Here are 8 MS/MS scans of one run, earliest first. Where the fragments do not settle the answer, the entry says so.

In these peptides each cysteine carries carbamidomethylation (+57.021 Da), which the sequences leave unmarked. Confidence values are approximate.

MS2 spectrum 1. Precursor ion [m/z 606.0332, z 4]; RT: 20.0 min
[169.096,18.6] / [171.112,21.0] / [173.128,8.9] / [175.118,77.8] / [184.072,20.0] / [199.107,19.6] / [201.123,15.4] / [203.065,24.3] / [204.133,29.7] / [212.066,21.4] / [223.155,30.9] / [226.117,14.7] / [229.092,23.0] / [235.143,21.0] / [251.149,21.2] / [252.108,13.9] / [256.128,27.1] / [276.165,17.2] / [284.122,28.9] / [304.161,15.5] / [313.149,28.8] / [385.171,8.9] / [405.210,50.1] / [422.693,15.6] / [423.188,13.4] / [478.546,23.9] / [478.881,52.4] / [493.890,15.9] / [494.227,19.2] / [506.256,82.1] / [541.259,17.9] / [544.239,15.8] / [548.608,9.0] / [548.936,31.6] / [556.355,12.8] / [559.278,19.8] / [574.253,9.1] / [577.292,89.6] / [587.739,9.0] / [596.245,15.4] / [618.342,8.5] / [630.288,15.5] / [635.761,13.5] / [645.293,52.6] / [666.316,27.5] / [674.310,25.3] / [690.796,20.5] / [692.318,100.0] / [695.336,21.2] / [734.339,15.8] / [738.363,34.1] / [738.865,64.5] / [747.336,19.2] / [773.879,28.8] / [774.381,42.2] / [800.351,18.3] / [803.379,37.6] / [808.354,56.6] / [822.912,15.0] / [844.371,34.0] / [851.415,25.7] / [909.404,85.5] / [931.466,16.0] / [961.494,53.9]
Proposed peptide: NNSNSTANHHNLPTGGLDATTER (90%)
Modifications: none; Molecular formula: C96H153N35O39; Matched intensity: 33%; Organism: Phaeodactylum tricornutum
Ions assigned: y1 175.118, y2 304.161, y3 405.210, y4 506.256, y5 577.292, y6 692.318, y11²⁺ 559.278, b2 229.092, b11²⁺ 596.245, y6-H2O 674.310, b2-NH3 212.066, b16-NH3²⁺ 800.351, int. PTG 256.128, int. PTGG 313.149, int. PTGGLD 541.259

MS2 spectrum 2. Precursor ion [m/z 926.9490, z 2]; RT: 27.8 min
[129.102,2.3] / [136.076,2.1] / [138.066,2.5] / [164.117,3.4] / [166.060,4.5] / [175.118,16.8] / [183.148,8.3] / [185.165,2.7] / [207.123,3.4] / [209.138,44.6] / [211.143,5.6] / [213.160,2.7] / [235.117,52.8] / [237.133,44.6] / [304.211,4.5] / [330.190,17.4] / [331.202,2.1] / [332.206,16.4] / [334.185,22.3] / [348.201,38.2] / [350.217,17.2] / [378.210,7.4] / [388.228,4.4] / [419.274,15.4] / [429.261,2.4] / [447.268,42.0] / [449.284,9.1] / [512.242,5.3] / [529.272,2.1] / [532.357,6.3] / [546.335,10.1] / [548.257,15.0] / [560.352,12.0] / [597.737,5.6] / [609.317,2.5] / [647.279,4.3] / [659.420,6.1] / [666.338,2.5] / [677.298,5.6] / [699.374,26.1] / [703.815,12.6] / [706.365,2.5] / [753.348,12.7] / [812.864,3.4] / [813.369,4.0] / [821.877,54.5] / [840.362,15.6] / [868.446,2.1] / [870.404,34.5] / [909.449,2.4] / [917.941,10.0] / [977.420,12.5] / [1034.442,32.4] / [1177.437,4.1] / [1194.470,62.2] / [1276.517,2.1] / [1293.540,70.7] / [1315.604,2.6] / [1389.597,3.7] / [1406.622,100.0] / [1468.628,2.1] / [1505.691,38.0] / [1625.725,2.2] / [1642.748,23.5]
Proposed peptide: IPHVIVCGHYECGGVR (99%)
Modifications: only the fixed ones; Molecular formula: C80H125N25O22S2; Matched intensity: 91%; Organism: Phaeodactylum tricornutum
Ions assigned: y1 175.118, y4 388.228, y5 548.257, y6 677.298, y7 840.362, y8 977.420, y9 1034.442, y10 1194.470, y10²⁺ 597.737, y11 1293.540, y11²⁺ 647.279, y12 1406.622, y12²⁺ 703.815, y13 1505.691, y13²⁺ 753.348, y14 1642.748, y14²⁺ 821.877, y15²⁺ 870.404, b2 211.143, b3 348.201, b4 447.268, b5 560.352, b6 659.420, y10-NH3 1177.437, y11-NH3 1276.517, y12-NH3 1389.597, y14-NH3 1625.725, y14-H2O²⁺ 812.864, y14-NH3²⁺ 813.369, b3-H2O 330.190, b4-H2O 429.261, a2 183.148, a4 419.274, a5 532.357, precursor-H2O²⁺ 917.941, int. VI-CO 185.165, int. PH-CO 207.123, int. HV-CO 209.138, int. VI 213.160, int. PH 235.117, int. HV 237.133, int. PHV 334.185, int. HVI 350.217, int. HVIV 449.284, int. PHVIV 546.335, int. PHVIVC 706.365, Y immonium 136.076

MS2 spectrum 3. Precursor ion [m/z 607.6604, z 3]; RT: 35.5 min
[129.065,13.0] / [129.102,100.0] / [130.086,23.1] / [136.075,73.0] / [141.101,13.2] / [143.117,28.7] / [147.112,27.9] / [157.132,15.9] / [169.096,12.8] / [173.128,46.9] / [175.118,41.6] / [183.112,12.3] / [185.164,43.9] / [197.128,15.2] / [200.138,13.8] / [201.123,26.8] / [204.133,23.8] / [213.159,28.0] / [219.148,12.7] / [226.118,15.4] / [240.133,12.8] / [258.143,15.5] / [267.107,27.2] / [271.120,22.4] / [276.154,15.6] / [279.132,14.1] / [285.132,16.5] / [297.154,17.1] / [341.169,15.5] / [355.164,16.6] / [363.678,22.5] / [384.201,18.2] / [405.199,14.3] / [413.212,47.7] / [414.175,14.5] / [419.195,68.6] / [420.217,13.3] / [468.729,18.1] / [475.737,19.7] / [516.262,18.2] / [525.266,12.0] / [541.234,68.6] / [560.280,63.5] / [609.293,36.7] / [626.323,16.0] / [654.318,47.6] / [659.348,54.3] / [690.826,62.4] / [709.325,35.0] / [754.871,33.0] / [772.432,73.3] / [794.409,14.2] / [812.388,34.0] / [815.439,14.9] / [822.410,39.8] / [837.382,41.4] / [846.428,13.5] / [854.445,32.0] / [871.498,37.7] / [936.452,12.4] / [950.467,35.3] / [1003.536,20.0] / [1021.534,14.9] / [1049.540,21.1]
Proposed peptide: IPGRDDPAQVIVFHEK (99%)
Modifications: none; Molecular formula: C82H129N23O24; Matched intensity: 46%; Organism: Phaeodactylum tricornutum
Ions assigned: y1 147.112, y2 276.154, y3 413.212, y4 560.280, y5 659.348, y6 772.432, y7 871.498, y15²⁺ 854.445, b6 654.318, b8 822.410, b9 950.467, b9²⁺ 475.737, b10 1049.540, b10²⁺ 525.266, y1-H2O 129.102, y1-NH3 130.086, y2-H2O 258.143, b10-H2O²⁺ 516.262, a6 626.323, a8 794.409, a10 1021.534, int. PAQ 297.154, int. VFH 384.201, int. FHE 414.175, int. PGRDD 541.234

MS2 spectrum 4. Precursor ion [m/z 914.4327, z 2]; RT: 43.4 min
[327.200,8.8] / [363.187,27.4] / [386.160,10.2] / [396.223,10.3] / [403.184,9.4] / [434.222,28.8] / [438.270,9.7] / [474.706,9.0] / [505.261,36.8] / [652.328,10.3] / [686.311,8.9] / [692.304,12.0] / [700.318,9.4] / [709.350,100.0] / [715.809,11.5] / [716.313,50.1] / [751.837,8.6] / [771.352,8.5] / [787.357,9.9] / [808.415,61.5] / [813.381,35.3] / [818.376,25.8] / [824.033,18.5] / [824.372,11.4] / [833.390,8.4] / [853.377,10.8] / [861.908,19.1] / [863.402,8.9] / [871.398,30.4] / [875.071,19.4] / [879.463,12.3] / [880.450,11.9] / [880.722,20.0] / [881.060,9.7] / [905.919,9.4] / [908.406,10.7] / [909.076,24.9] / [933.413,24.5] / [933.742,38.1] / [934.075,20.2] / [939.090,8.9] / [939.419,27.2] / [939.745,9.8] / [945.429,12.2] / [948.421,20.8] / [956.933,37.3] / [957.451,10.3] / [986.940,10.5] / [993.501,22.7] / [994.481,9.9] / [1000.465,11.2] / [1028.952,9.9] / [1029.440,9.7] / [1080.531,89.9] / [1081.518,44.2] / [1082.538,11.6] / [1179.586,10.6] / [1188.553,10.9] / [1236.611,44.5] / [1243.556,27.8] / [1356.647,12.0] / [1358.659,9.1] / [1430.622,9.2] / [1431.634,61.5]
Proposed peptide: ALDEDKEGVDDDKGPPK (60%)
Ions assigned: y8 871.398, b9 957.451, b13 1430.622, b13²⁺ 715.809, y10-H2O²⁺ 505.261, y15-H2O²⁺ 813.381, precursor-NH3²⁺ 905.919

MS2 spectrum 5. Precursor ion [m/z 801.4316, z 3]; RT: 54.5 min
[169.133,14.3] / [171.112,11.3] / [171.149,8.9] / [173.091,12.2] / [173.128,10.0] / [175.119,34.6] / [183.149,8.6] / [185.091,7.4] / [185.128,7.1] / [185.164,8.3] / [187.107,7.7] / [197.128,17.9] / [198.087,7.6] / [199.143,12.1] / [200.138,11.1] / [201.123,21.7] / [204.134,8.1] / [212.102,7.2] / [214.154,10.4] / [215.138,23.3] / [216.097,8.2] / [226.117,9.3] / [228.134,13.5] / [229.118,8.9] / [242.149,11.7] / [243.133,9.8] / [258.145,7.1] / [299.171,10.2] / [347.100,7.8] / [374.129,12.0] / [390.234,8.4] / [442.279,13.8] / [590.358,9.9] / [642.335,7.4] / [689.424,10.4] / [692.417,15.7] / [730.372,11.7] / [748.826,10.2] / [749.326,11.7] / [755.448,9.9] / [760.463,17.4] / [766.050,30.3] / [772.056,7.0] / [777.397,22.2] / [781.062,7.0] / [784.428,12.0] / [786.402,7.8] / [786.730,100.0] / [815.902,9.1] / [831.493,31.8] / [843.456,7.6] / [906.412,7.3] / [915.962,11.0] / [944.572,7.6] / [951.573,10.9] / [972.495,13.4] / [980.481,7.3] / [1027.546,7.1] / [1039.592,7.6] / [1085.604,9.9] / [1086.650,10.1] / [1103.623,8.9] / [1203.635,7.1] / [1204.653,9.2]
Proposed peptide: TASVKDQIELSGNDIAAVSLTAAK (90%)
Modifications: none; Molecular formula: C102H176N28O38; Matched intensity: 29%; Organism: Phaeodactylum tricornutum
Ions assigned: y4 390.234, y6 590.358, y7 689.424, y8 760.463, y9 831.493, y10 944.572, b2 173.091, b7 730.372, b8 843.456, b9 972.495, b10 1085.604, b15²⁺ 786.402, y2-H2O 200.138, y2-NH3 201.123, y4-NH3²⁺ 187.107, b15-H2O²⁺ 777.397, int. AAV 242.149, int. ASV 258.145, int. SGND 374.129

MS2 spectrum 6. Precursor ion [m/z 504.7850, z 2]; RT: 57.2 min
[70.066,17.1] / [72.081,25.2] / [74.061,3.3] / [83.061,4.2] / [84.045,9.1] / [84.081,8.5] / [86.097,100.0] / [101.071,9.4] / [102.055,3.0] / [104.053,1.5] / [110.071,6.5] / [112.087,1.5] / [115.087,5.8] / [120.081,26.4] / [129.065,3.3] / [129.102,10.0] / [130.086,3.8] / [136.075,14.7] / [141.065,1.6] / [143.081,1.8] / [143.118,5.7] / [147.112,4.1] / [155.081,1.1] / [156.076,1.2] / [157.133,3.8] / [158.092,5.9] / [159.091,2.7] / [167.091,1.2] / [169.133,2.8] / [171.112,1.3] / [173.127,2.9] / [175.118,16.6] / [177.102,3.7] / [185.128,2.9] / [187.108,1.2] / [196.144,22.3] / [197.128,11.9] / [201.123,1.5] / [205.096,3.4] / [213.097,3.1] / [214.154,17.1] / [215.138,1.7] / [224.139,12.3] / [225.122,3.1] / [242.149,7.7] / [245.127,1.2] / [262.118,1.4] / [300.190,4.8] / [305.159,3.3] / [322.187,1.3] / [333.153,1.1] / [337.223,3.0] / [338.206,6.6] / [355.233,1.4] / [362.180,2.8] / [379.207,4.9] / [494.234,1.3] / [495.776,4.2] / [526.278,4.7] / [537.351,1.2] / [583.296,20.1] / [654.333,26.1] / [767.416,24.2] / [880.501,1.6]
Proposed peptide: QLLAGFGFR (99%)
Modifications: none; Molecular formula: C48H73N13O11; Matched intensity: 65%; Organism: Phaeodactylum tricornutum
Ions assigned: y1 175.118, y2 322.187, y3 379.207, y4 526.278, y5 583.296, y6 654.333, y7 767.416, y8 880.501, b2 242.149, b3 355.233, y1-NH3 158.092, y2-NH3 305.159, y3-NH3 362.180, b2-H2O 224.139, b2-NH3 225.122, b3-H2O 337.223, b3-NH3 338.206, a1 101.071, a2 214.154, precursor-H2O²⁺ 495.776, int. AG 129.065, int. LA-CO 157.133, int. GF-CO 177.102, int. LA 185.128, int. GF 205.096, int. GFG 262.118, int. AGFG 333.153, Q-NH3 immonium 84.045, L/I immonium 86.097, R-NH3 immonium 112.087, F immonium 120.081

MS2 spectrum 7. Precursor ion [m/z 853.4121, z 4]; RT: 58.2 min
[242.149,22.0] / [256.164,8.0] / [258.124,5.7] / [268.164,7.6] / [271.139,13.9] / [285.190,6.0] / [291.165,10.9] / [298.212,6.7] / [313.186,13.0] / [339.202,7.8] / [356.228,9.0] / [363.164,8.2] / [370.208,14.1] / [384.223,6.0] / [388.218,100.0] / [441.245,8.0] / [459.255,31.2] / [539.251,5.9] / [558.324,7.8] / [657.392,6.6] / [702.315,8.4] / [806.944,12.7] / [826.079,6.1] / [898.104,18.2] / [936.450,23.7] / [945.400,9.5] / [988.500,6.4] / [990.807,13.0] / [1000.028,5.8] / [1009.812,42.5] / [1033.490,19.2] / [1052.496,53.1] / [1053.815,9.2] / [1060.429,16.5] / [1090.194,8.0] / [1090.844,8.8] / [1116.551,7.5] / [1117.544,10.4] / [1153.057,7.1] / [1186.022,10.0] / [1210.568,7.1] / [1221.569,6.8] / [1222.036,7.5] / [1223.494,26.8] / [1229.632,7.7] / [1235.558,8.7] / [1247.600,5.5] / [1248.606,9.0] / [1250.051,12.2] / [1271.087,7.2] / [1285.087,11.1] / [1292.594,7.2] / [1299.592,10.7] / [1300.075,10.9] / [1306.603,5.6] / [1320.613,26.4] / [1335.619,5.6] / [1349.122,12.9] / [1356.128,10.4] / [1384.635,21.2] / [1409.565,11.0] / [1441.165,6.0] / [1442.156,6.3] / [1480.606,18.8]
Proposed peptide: AALGAGYDSEAQYDRDDSVREEIIEVVAPSGK (90%)
Modifications: none; Molecular formula: C145H228N40O55; Matched intensity: 54%; Organism: Phaeodactylum tricornutum
Ions assigned: y3 291.165, y4 388.218, y5 459.255, y6 558.324, y7 657.392, y15²⁺ 806.944, y18²⁺ 1000.028, y22³⁺ 826.079, y24³⁺ 898.104, y25³⁺ 936.450, y26³⁺ 990.807, y27³⁺ 1009.812, y28³⁺ 1033.490, y29³⁺ 1052.496, y30³⁺ 1090.194, b3 256.164, b4 313.186, b5 384.223, b6 441.245, y4-H2O 370.208, a4 285.190, a5 356.228, int. ALG 242.149, int. VAP 268.164, int. AQY 363.164

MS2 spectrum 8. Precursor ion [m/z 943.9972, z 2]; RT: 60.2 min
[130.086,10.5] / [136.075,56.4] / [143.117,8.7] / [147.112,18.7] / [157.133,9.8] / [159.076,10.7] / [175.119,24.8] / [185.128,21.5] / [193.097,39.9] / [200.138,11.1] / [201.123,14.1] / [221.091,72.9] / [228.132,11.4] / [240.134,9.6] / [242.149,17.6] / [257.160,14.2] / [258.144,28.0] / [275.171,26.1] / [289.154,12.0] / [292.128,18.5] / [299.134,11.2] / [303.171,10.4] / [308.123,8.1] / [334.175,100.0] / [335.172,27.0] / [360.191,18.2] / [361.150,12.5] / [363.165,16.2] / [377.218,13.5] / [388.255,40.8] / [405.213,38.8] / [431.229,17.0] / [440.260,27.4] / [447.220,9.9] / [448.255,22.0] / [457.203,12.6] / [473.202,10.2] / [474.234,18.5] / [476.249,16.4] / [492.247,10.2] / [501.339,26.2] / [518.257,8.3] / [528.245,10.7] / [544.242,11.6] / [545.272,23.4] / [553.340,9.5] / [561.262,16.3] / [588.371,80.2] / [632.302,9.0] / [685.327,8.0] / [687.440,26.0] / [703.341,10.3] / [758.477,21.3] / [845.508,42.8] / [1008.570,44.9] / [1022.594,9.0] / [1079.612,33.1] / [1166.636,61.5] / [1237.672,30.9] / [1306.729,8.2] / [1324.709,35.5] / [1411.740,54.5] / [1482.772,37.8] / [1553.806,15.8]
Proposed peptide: GYLAASSASAYSAVSLLQK (99%)
Modifications: none; Molecular formula: C84H135N21O28; Matched intensity: 74%; Organism: Phaeodactylum tricornutum
Ions assigned: y1 147.112, y2 275.171, y3 388.255, y4 501.339, y5 588.371, y6 687.440, y7 758.477, y8 845.508, y9 1008.570, y10 1079.612, y11 1166.636, y12 1237.672, y13 1324.709, y14 1411.740, y15 1482.772, y16 1553.806, b2 221.091, b3 334.175, b4 405.213, b5 476.249, y1-NH3 130.086, y2-H2O 257.160, y2-NH3 258.144, b6-H2O 545.272, b7-H2O 632.302, b8-H2O 703.341, a2 193.097, a4 377.218, a5 448.255, int. LA-CO 157.133, int. AS 159.076, int. LA 185.128, int. SL 201.123, int. LQ 242.149, Y immonium 136.075

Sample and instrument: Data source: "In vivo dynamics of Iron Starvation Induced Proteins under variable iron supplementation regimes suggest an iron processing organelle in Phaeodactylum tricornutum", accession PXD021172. The sample derives from Phaeodactylum tricornutum. Recorded for this sample: material: cells. Protein cleavage by trypsin. Acquisition instrument: Q Exactive Plus.